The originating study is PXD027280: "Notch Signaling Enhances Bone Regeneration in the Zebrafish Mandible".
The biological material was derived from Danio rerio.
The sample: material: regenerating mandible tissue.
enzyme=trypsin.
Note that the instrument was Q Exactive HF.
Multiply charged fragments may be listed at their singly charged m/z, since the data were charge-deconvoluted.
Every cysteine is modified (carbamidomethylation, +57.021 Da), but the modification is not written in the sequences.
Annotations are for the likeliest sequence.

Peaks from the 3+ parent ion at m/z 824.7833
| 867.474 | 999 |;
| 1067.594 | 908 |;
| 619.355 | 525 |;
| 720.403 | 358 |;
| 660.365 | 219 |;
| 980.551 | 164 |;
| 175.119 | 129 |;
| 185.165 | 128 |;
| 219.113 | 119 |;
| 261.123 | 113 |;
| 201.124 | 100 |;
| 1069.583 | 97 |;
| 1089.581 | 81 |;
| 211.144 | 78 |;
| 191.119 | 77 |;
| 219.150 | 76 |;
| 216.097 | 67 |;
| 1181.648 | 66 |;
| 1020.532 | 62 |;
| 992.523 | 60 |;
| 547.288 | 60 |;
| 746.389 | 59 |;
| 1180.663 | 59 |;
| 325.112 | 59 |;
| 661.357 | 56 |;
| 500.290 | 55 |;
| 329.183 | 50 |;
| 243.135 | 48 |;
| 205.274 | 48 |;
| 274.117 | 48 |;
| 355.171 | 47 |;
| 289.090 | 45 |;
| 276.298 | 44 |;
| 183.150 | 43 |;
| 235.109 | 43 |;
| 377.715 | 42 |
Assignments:
175.119: y1 +R
619.355: y5
720.403: y6 +T
867.474: y7 +F
980.551: y8 +I
1067.594: y9 +S
1180.663: y10 +L
219.113: b2 +FA
547.288: b5 +ISQ
660.365: b6 +I
1089.581: b10-NH3
191.119: a2
183.150: internal IP-CO
201.124: internal IS
211.144: internal IP
216.097: internal SQ
235.109: internal SF
261.123: internal PY
274.117: internal SW
329.183: internal ISQ
500.290: internal WLSI
746.389: internal PYVSWL
Possible identities:
1. FAISQIPYVSWLSIFTPSFIR, probability 0.99
Modifications: none
Chemical formula: C122H178N26O29
Monoisotopic mass: 2471.3253 Da
Cleavages seen: 10 of 20
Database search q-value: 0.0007
Protein match: Dehydrogenase/reductase (SDR family) member 1 (dhrs1, Q6GQN9)
Residues: 277-297
Neutral mass: 2471.328 Da
Residues the ladder does not order: F1-A2, I3-Q5, P7-W11, P17-I20